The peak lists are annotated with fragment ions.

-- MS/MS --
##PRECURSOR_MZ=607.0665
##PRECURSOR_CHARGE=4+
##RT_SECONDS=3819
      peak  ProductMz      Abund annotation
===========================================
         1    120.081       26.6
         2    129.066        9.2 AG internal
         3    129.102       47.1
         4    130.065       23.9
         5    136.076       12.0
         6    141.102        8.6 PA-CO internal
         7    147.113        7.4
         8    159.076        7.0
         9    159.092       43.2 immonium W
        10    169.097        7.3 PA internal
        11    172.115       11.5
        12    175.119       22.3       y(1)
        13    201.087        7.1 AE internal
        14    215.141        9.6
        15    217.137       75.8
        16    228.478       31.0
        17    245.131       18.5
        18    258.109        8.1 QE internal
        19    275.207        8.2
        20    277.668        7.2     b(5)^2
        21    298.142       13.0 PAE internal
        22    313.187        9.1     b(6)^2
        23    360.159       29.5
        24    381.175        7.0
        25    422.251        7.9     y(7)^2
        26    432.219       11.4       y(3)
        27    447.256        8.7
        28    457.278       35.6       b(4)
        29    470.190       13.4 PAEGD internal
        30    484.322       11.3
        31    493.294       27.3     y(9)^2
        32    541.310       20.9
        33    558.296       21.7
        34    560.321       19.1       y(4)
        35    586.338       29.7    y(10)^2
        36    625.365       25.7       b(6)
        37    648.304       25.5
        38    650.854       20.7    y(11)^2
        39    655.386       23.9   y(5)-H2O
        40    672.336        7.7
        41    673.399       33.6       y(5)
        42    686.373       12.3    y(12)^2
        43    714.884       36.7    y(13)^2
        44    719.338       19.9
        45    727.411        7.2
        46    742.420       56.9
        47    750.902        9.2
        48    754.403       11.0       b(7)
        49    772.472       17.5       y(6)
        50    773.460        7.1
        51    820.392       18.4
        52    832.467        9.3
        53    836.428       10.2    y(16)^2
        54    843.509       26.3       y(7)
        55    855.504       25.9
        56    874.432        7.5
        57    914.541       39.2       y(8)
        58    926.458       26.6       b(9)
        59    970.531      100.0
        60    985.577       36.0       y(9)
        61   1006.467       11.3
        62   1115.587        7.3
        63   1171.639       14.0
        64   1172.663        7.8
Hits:
  KSQLPAEGDAGAEWAAAVLKQER: 0.99
Modified residues: none
Calculated monoisotopic mass: 2424.2397 Da
Precursor mass error: -1.2 ppm
Matched intensity: 46%
Bond coverage: 17 of 22
Protein: Mediator of DNA damage checkpoint protein 1 (MDC1, Q14676)
Taxon: Homo sapiens
Neutral mass: 2424.237 Da
Order not shown by the fragments: K1-L4, G8-D9, Q21-E22

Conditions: The sample was obtained from Homo sapiens. The sample: strain: HEK-293T; material: nuclear extract; extract: mNeonGreen-Trap immunoprecipitation. Digestion enzyme: trypsin. The mass spectrometer used was Orbitrap Exploris 480, with HCD as the fragmentation method.